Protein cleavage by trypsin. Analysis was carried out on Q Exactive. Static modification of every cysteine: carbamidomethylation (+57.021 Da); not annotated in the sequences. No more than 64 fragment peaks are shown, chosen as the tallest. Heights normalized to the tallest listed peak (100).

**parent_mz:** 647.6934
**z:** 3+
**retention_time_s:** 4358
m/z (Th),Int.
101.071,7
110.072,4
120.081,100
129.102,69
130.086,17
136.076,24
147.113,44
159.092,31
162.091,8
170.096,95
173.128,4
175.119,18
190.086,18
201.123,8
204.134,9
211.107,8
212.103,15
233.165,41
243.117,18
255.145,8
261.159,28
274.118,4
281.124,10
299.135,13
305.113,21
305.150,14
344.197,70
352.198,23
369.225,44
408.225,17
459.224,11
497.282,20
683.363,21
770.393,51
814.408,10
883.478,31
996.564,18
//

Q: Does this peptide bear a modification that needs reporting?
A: No reportable modification.

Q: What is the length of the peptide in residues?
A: Peptide length = 17 residues.

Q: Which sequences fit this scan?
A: FLATTPNSLLISWQPPR
Chance of being right: 0.99

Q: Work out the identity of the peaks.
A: 175.119 y1, 369.225 y3, 497.282 y4, 683.363 y5, 770.393 y6, 883.478 y7, 996.564 y8, 261.159 b2, 255.145 y2-NH3, 352.198 y3-NH3, 814.408 b8-H2O, 233.165 a2, 173.128 SL-CO internal, 201.123 SL internal, 212.103 PN internal, 274.118 SW internal, 281.124 PNS-H2O internal, 299.135 PNS internal, 101.071 imm(Q), 120.081 imm(F), 159.092 imm(W)

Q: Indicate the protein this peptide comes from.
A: Fibronectin (FN1, Q28377), residues 2002 to 2018.

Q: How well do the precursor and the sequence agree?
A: The mass error is +3.3 ppm, as the calculated m/z is 647.6913.

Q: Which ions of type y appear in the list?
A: y1, y3, y4, y5, y6, y7 and y8.